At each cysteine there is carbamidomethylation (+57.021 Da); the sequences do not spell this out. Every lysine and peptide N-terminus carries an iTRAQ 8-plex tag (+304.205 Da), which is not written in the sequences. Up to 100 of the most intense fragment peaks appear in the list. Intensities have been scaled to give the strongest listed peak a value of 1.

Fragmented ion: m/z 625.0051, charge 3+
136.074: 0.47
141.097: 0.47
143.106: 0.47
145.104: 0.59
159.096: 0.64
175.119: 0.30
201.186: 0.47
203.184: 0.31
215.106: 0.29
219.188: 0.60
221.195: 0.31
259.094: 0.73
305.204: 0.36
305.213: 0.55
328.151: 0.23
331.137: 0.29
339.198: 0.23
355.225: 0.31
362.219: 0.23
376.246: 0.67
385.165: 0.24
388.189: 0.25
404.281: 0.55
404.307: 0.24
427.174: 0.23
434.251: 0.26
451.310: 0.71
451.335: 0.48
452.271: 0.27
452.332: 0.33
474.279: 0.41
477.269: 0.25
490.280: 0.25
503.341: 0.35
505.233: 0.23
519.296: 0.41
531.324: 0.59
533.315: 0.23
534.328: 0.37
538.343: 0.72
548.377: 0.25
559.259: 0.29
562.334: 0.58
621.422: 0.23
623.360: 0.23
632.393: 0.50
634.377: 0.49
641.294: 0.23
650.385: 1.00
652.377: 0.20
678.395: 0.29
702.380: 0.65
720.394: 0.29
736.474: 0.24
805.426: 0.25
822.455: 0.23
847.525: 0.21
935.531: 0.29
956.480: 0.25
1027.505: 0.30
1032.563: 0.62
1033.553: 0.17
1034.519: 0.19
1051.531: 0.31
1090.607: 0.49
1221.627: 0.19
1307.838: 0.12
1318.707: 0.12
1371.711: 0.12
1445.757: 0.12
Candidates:
1. MTLPVADYFSLVGR, probability 0.99
PTMs: only the fixed ones | Calculated mass: 1872.0122 Da | Mass error: -10.0 ppm | Intensity explained: 19% | Observed mass: 1871.993 Da | Residues the ladder does not order: M1-L3, P4-V5, S10-G13
Fragment annotation: 175.119 -> y1 | 531.324 -> y5 | 678.395 -> y6 | 956.480 -> y8 | 1027.505 -> y9 | 650.385 -> b3 | 1032.563 -> b7 | 1318.707 -> y12-H2O | 519.296 -> b2-H2O | 136.074 -> Imm-Y | 305.213 -> tag ion

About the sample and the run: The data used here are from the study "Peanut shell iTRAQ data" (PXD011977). This sample is of Arachis hypogaea origin. Conditions of this sample: run type: fraction series; material: shell; extract: high-pH reversed-phase peptide fraction; itraq channels: mixed treatment conditions. Proteins were digested with trypsin. Spectrometer: TripleTOF 5600.